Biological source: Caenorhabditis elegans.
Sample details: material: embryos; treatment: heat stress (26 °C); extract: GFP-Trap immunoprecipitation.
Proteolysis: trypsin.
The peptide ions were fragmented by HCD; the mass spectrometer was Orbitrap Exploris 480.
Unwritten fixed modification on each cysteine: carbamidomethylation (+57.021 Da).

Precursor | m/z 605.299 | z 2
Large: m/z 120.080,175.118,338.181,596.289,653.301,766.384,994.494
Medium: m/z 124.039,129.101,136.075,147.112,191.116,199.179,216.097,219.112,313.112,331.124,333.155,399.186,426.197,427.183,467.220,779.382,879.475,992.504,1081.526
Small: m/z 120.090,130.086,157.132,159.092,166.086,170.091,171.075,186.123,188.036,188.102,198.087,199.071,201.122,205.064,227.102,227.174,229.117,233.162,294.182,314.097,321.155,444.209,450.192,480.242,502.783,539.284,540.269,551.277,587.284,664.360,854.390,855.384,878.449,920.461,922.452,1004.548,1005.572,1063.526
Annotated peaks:
* 653.30 = y4
* 596.29 = parent-H2O^2
* 766.38 = y5
* 338.18 = y2
* 994.49 = y7
* 175.12 = y1
* 467.22 = y3
* 427.18 = b4-NH3
* 199.18 = int(LL-CO)
* 1081.53 = y8
* 879.48 = y6
* 313.11 = b3-H2O
* 426.20 = b4-H2O
* 136.08 = Y immonium
* 216.10 = b2
* 331.12 = b3
* 188.10 = a2
* 201.12 = int(DL-CO)
* 198.09 = b2-H2O
* 314.10 = b3-NH3
* 199.07 = b2-NH3
* 855.38 = b7-NH3
* 539.28 = b5-H2O
* 227.17 = int(LL)
* 321.16 = y2-NH3
* 540.27 = b5-NH3
* 229.12 = int(DL)
* 159.09 = W immonium
* 444.21 = b4
* 450.19 = y3-NH3
Likeliest peptide: QSDLLWEYR
Probability: 99%
Modifications: none
Elemental formula: C55H80N14O17
Intensity explained: 63%
Neutral mass: 1208.583 Da
Order taken from the database: none